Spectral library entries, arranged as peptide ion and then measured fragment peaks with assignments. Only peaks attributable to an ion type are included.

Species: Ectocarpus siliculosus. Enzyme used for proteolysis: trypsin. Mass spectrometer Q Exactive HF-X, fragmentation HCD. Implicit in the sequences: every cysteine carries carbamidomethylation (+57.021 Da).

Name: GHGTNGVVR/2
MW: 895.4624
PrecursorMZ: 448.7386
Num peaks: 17
72.082 6 imm V
110.072 13 imm H
158.093 4 y_1-NH3
167.093 45 a_2
175.120 30 y_1
195.088 100 b_2
252.109 12 b_3
257.162 5 y_2-NH3
411.221 4 y_8-H2O++
420.229 25 y_8++
430.281 5 y_4
439.734 5 p-H2O++
440.230 3 p-NH3++
544.322 6 y_5
645.369 10 y_6
684.377 4 y_7-H2O
702.390 51 y_7
Certainty: firm

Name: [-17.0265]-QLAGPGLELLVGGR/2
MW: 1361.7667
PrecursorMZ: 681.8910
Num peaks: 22
101.072 10 imm Q
102.056 18 imm E
175.119 19 y_1
212.104 18 int GPG
268.166 16 a_3
283.138 10 int AGPG
289.162 76 y_3
296.162 25 b_3
353.182 23 b_4
388.231 41 y_4
397.212 15 int PGLE
501.316 32 y_5
505.803 69 y_10++
507.255 73 b_6
534.319 12 y_11++
614.398 47 y_6
620.344 9 b_7
672.885 14 p-H2O++
743.440 100 y_7
749.385 10 b_8
913.544 26 y_9
1010.614 18 y_10
Certainty: firm